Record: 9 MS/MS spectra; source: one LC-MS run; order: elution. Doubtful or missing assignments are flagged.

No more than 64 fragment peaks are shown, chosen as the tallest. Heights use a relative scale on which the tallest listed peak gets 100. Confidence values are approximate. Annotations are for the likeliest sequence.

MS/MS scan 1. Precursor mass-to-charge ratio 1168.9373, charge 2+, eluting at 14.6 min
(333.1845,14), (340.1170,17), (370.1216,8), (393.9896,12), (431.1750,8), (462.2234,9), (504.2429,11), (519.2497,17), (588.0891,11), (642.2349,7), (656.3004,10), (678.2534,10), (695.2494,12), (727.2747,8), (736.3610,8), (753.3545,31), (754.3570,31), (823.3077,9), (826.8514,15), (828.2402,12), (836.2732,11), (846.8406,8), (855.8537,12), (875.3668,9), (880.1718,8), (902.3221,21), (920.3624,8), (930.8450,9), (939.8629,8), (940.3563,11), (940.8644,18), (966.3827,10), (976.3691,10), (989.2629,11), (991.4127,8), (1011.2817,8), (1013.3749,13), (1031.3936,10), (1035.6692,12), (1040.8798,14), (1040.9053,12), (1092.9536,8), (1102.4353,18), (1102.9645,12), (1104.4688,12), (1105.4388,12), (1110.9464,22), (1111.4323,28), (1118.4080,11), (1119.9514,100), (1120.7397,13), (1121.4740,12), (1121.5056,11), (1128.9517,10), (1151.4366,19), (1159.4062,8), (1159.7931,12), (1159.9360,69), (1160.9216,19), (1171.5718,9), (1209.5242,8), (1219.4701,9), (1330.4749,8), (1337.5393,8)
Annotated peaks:
y3+ +ASR	333.1845
y4+ +E	462.2234
y5+ +G	519.2497
y6+ +H	656.3004
y7+ +P	753.3545
y8+ +S[Phospho]	920.3624
y11+ +PDS	1219.4701
y18++	939.8629
b9+	902.3221
b10+ +E	1031.3936
b11+ +S	1118.4080
b13+ +PD	1330.4749
y11-H3PO4+	1121.5056
y13-H3PO4+	1337.5393
y16-H3PO4++	826.8514
y18-H2O++	930.8450
y19-H2O++	966.3827
b3-H2O+	370.1216
b10-H2O+	1013.3749
prec-H3PO4++	1119.9514
prec-H2O++	1159.9360
y18++ M+1	940.3563
y18++ M+2	940.8644
Sequences that fit:
#1 EEEAAGGEEESPDSS[Phospho]PHGEASR: 0.95
Calculated mass: 2335.8714 Da
Error: -4.9 ppm
Explained intensity: 46%
Protein's organism: Homo sapiens
Measured neutral mass: 2335.860 Da
Order taken from the database: E1-A4, A5-E9, P12-D13, A20-R22

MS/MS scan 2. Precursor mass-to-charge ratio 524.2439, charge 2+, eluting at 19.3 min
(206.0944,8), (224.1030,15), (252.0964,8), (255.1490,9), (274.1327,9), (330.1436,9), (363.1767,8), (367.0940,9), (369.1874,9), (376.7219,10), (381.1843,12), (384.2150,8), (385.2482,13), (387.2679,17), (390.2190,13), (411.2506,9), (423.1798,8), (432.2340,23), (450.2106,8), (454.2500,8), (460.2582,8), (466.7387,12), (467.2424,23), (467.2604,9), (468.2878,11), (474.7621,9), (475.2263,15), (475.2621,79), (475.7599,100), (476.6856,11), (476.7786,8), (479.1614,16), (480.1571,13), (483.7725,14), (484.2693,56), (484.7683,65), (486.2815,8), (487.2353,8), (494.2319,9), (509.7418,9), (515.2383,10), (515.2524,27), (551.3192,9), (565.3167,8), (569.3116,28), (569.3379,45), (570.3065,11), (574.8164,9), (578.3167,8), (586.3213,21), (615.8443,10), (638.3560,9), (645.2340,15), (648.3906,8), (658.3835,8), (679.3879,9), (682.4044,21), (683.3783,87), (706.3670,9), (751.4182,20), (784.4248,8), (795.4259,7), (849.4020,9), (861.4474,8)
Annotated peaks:
y3+ +PLR	385.2482
y5+ +PS	569.3379
y7+ +EP	795.4259
b4+	479.1614
y5-H2O+	551.3192
y6-H2O+	648.3906
b4-H3PO4+	381.1843
b6-H2O+	645.2340
prec-H3PO4++	475.2621
prec-H2O++	515.2383
Sequences that fit:
#1 AT[Phospho]EPPSPLR: 0.90
Calculated mass: 1046.4798 Da
Error: -6.2 ppm
Explained intensity: 20%
Protein's organism: Homo sapiens
Measured neutral mass: 1046.473 Da
Order taken from the database: A1-T2, E3-P4, P5-S6, P7-R9

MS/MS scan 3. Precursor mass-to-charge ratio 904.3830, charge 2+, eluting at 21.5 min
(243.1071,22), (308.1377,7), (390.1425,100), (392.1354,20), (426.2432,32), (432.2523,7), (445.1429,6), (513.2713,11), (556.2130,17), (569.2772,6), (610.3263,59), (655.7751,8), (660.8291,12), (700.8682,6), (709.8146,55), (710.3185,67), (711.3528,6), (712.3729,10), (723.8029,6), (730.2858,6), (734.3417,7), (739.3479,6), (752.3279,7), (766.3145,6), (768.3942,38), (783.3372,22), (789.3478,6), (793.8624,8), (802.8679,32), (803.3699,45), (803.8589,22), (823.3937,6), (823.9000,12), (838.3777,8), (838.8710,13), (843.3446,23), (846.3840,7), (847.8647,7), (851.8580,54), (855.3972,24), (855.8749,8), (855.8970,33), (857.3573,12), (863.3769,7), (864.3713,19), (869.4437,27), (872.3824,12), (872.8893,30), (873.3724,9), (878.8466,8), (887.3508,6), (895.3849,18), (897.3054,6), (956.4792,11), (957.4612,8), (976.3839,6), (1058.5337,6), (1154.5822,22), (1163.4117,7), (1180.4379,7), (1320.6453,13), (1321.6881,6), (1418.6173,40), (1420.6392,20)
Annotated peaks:
y4+	426.2432
y5+ +S	513.2713
y6+ +P	610.3263
y8+ +GT	768.3942
y9+ +T	869.4437
y10+ +S	956.4792
y12+ +PT	1154.5822
y14+ +PS[Phospho]	1418.6173
y14++	709.8146
y15++ +M[Oxidation]	783.3372
b2+ +NQ	243.1071
b3+ +M[Oxidation]	390.1425
y12-NH3++	569.2772
y14-H3PO4+	1320.6453
y14-H3PO4++	660.8291
y15-H3PO4++	734.3417
b5-H3PO4+	556.2130
b11-H2O+	1180.4379
prec-H3PO4++	855.3972
prec-CH4SO++	872.3824
prec-H2O++	895.3849
y14++ M+1	710.3185
prec-H3PO4++ M+1	855.8970
Sequences that fit:
#1 NQM[Oxidation]PS[Phospho]PTSTGTPSPGPR: 0.99
Calculated mass: 1806.7608 Da
Error: -5.2 ppm
Explained intensity: 57%
Protein's organism: Homo sapiens
Measured neutral mass: 1806.751 Da
Order taken from the database: N1-Q2, P4-S5, P6-T7, G10-T11, P14-R17

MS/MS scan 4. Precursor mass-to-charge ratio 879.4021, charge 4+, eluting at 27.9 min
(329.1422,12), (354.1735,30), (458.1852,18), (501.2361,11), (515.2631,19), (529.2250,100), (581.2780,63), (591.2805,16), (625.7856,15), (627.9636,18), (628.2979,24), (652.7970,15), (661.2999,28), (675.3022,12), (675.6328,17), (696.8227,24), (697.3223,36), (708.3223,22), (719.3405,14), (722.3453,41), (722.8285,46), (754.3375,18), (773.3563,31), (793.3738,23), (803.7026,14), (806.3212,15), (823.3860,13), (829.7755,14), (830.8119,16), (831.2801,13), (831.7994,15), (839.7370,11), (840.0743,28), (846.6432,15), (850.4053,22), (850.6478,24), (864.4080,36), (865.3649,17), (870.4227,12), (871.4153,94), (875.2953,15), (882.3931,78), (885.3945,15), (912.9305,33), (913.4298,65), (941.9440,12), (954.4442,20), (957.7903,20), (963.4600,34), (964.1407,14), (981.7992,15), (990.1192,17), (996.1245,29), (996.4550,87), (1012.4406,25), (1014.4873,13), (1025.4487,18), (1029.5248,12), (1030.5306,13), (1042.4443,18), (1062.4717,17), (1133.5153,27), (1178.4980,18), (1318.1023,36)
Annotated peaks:
y5+	591.2805
y9+	1025.4487
y14++	722.8285
y15++ +T	773.3563
y17++ +PV	871.4153
y17+++	581.2780
y19++ +TT[Phospho]	1012.4406
y19+++	675.3022
y20+++ +V	708.3223
y29+++	996.1245
b3+ +AQE	329.1422
b4+ +E	458.1852
b5+ +A	529.2250
b7+ +PQ	754.3375
b8+ +Q	882.3931
y18-H3PO4++	912.9305
y19-H3PO4++	963.4600
b8-NH3+	865.3649
int(PQQ)	354.1735
y19+++ M+1	675.6328
y18-H3PO4++ M+1	913.4298
y29+++ M+1	996.4550
Sequences that fit:
#1 AQEEAPQQPEAAAAVTT[Phospho]PVTPAGHGHPEANSNEK: 0.85
Calculated mass: 3513.5798 Da
Error: -0.1 ppm
Explained intensity: 52%
Protein's organism: Homo sapiens
Measured neutral mass: 3513.579 Da
Order taken from the database: A1-E3, P6-Q7, P9-A14, T16-T17, P18-V19, P21-G25, H26-A29, N30-K34

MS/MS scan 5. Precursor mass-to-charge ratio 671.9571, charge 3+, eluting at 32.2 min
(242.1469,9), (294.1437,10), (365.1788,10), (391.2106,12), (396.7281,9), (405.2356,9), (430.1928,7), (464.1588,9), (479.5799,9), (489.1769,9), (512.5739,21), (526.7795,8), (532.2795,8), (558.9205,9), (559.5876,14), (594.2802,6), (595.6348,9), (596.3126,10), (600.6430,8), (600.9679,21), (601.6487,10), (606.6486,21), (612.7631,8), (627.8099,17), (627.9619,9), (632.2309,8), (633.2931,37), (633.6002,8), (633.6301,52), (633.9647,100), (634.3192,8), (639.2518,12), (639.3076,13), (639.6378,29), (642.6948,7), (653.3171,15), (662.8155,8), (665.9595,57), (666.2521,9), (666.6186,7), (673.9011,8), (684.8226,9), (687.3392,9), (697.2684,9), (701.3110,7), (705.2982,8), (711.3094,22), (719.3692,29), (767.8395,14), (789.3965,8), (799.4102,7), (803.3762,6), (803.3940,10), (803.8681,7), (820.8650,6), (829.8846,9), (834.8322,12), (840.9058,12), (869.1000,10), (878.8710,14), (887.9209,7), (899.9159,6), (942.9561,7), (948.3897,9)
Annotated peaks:
y7++	405.2356
y10++ +GEG	526.7795
y12++ +SD	627.8099
y13++ +S[Phospho]	711.3094
y14++ +L	767.8395
y15++ +A	803.3762
b2+ +QL	242.1469
y7-NH3++	396.7281
prec-H3PO4+++	639.3076
prec-H2O+++	665.9595
prec-H3PO4+++ M+1	639.6378
Sequences that fit:
#1 QLS[Phospho]ALS[Phospho]SDGEGQGRPVPR: 0.85
Calculated mass: 2012.8718 Da
Error: -11.1 ppm
Explained intensity: 22%
Protein's organism: Homo sapiens
Measured neutral mass: 2012.849 Da
Order taken from the database: Q1-L2, S7-D8, G9-G11, Q12-R18

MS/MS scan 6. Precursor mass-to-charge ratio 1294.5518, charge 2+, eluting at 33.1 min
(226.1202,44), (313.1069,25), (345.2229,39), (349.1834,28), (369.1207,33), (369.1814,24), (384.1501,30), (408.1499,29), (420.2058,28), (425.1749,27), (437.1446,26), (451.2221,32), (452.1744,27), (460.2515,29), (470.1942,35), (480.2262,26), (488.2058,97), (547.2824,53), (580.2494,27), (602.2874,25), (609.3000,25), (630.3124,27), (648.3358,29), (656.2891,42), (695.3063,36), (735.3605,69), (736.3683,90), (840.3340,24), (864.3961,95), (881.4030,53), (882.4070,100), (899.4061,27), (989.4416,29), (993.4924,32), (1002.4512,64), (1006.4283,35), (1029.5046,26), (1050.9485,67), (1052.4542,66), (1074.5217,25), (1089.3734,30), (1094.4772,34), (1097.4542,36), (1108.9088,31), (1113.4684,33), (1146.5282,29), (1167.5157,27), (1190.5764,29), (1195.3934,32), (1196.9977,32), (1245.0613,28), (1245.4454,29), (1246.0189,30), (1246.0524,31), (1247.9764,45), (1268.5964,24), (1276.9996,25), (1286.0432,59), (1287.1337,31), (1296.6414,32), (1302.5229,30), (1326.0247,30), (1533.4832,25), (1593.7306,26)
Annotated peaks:
y3+ +GLR	345.2229
y4+ +D	460.2515
y5+ +S	547.2824
y6+ +T	648.3358
y7+ +S	735.3605
y8+ +E	864.3961
y12+	1302.5229
y20++	1002.4512
y21++ +P	1050.9485
y22++ +S	1094.4772
b5+	488.2058
b9+	899.4061
y6-H2O+	630.3124
b4-NH3+	384.1501
b5-H2O+	470.1942
b7-H2O+	695.3063
b9-H2O+	881.4030
b9-NH3+	882.4070
b12-NH3+	1113.4684
b14-H2O+	1268.5964
prec-NH3++	1286.0432
int(PQ)	226.1202
Sequences that fit:
#1 SANQSPQSVGSSGVDS[Phospho]GVESTSDGLR: 0.85
Calculated mass: 2587.1035 Da
Error: -5.6 ppm
Explained intensity: 45%
Protein's organism: Homo sapiens
Measured neutral mass: 2587.089 Da
Order taken from the database: S1-Q4, Q7-V9, G10-V14, D15-V18, G24-R26

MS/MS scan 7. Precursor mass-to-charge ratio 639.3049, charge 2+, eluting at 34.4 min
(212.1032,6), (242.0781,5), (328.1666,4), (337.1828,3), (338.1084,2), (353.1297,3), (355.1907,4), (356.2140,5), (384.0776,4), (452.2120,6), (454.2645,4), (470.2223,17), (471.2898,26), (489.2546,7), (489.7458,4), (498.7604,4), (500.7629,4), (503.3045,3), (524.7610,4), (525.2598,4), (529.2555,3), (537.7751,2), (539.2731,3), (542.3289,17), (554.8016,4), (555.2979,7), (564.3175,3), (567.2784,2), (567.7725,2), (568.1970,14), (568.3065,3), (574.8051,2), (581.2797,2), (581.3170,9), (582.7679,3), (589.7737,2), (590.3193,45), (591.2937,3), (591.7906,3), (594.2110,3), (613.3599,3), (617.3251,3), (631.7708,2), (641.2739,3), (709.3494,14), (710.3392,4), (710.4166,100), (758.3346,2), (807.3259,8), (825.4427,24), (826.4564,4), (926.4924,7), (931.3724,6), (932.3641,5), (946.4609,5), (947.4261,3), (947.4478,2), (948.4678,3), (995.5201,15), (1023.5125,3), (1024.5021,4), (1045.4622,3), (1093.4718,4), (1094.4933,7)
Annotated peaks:
y4+	471.2898
y5+ +A	542.3289
y6+ +A	613.3599
y7+ +P	710.4166
y8+ +D	825.4427
y9+ +T	926.4924
y10+ +S[Phospho]	1093.4718
b5+	568.1970
b8+ +PAA	807.3259
y4-NH3+	454.2645
y10-H3PO4+	995.5201
y11-H3PO4++	554.8016
b4-H3PO4+	355.1907
b5-H3PO4+	470.2223
b6-H3PO4+	567.2784
b8-H3PO4+	709.3494
prec-H3PO4++	590.3193
int(PN)	212.1032
int(PAAP)	337.1828
int(S[Phospho]TD)	384.0776
Sequences that fit:
#1 ALS[Phospho]TDPAAPNLK: 0.98
Calculated mass: 1276.6064 Da
Error: -8.7 ppm
Explained intensity: 66%
Protein's organism: Homo sapiens
Measured neutral mass: 1276.595 Da
Order taken from the database: A1-L2, P9-K12

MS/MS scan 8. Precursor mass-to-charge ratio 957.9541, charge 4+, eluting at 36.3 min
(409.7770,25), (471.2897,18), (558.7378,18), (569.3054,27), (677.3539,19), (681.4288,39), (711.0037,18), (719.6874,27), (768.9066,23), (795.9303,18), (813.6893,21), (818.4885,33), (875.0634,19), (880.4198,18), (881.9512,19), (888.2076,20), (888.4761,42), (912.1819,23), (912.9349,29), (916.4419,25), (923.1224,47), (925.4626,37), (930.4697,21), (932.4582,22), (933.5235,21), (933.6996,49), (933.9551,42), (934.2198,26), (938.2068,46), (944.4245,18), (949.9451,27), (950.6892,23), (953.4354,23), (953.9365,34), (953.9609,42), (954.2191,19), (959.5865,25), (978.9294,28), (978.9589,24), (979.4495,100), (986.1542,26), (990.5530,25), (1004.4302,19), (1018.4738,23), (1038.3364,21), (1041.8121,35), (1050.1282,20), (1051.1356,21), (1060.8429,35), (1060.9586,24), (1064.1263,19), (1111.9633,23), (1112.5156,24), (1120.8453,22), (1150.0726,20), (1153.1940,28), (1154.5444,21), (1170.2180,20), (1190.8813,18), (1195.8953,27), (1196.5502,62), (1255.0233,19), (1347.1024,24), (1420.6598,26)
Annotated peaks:
y4+	471.2897
y6+ +PI	681.4288
y7+ +H	818.4885
y8+ +D	933.5235
y9+ +G	990.5530
y10++ +F	569.3054
y15++	795.9303
b29+++	1004.4302
b30+++ +H	1050.1282
b33+++ +PIV	1153.1940
b34+++ +Q	1195.8953
b19-H3PO4++	978.9589
Sequences that fit:
#1 S[Phospho]PQNSHSHSTPSSSVRPNSPSPTALAFGDHPIVQPK: 0.50
#2 SPQNSHSHSTPSSSVRPNS[Phospho]PSPTALAFGDHPIVQPK: 0.10
#3 SPQNSHSHST[Phospho]PSSSVRPNSPSPTALAFGDHPIVQPK: 0.05
Measured neutral mass: 3827.787 Da

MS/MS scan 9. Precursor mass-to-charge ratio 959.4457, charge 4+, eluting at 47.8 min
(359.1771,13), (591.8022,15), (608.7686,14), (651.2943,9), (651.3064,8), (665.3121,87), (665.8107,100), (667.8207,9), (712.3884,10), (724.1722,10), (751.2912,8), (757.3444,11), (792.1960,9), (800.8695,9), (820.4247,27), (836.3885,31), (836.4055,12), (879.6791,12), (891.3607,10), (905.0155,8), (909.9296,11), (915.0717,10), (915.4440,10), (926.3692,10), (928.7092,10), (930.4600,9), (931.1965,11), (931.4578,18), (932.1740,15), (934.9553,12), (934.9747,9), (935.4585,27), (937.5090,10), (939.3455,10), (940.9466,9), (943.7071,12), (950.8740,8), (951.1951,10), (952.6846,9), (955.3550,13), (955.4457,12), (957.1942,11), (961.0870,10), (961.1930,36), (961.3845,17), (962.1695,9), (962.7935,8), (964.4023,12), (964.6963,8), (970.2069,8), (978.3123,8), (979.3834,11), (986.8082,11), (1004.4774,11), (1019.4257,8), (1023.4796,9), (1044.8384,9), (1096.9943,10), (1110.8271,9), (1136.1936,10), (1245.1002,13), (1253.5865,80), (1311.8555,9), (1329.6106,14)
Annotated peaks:
y24++	1253.5865
b10++	608.7686
b11+ +L	1329.6106
b11++	665.3121
b13++ +PS	757.3444
y15-H2O++	800.8695
prec-H3PO4++++	934.9553
b11++ M+1	665.8107
Sequences that fit:
#1 KHNLFEDNM[Oxidation]ALPSESVSSLTDLKPPTGSNQAS[Phospho]PAR: 0.15
#2 KHNLFEDNM[Oxidation]ALPSESVS[Phospho]SLTDLKPPTGSNQASPAR: 0.15
#3 KHNLFEDNM[Oxidation]ALPSES[Phospho]VSSLTDLKPPTGSNQASPAR: 0.15
#4 KHNLFEDNM[Oxidation]ALPSESVSS[Phospho]LTDLKPPTGSNQASPAR: 0.10
Measured neutral mass: 3833.754 Da

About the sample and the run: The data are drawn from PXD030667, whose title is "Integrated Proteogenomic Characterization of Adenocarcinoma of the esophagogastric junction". Species: Homo sapiens. The proteins were cleaved with trypsin. Data were collected on autoflex.